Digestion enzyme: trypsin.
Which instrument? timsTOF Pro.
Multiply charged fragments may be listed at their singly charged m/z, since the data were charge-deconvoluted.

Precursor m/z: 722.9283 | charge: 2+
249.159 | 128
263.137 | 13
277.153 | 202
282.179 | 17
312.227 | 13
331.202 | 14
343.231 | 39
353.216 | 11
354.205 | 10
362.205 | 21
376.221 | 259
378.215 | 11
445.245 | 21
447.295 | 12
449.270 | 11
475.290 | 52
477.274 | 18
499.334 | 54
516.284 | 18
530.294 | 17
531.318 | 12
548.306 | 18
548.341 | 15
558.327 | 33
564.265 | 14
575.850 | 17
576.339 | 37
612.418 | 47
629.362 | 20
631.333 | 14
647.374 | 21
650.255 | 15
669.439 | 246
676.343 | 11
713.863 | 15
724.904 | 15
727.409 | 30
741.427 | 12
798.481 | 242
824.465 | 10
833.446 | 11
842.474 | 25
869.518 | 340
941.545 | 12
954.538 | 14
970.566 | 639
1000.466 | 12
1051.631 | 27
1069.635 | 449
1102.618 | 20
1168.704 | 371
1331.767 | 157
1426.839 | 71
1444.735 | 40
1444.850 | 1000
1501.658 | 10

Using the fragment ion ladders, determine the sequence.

With a charge of 2+, the precursor at m/z 722.9283 amounts to 1443.842 Da as a neutral molecule.

Starting from water plus a proton (19.018), the y series reads from the C-terminus:
y? 343.231: +324.213 = a stretch that the mass alone does not identify
y? 499.334: +156.103 = R
y? 612.418: +113.084 = L/I
y? 669.439: +57.021 = G
y? 798.481: +129.042 = E
y? 869.518: +71.037 = A
y? 970.566: +101.048 = T
y? 1069.635: +99.069 = V
y? 1168.704: +99.069 = V
y? 1331.767: +163.063 = Y
From the last y ion to the whole peptide (MH+): 113.08 = L/I

Series: b; read from: N-terminus; start: a proton (1.007):
b2 277.153: +276.146 = a gap that could be L/I + Y
b3 376.221: +99.068 = V
b4 475.290: +99.069 = V
b5 576.339: +101.049 = T
b6 647.374: +71.035 = A
b? 833.446: +186.072 = a gap that could be W, or A + D, or E + G
b? 1102.618: +269.172 = a gap that could be L/I + R
Taking water and the last b ion from MH+ leaves 324.22 = a stretch that the mass alone does not identify

So far the sequence reads LYVVTAEGLR<gap 324.213>, with masses in place of the unread parts. L is written for L/I.

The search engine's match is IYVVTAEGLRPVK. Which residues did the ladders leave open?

Gap 324.213 -> PVK (324.216)
The peptide's calculated mass is 1443.845 Da.

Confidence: 0.99
Assigned peaks: y3+ (343.231); y4+ (499.334); y5+ (612.418); y6+ (669.439); y7+ (798.481); y8+ (869.518); y9+ (970.566); y10+ (1069.635); y11+ (1168.704); y12+ (1331.767); b2+ (277.153); b3+ (376.221); b4+ (475.290); b5+ (576.339); b6+ (647.374); b8+ (833.446); b10+ (1102.618); y9-NH3++ (477.274); y10-H2O+ (1051.631); y11-H2O++ (575.850); b5-H2O+ (558.327); b6-H2O+ (629.362); a2+ (249.159); a4+ (447.295); a5+ (548.341); parent+ (1444.850); int YV (263.137); int YVV (362.205)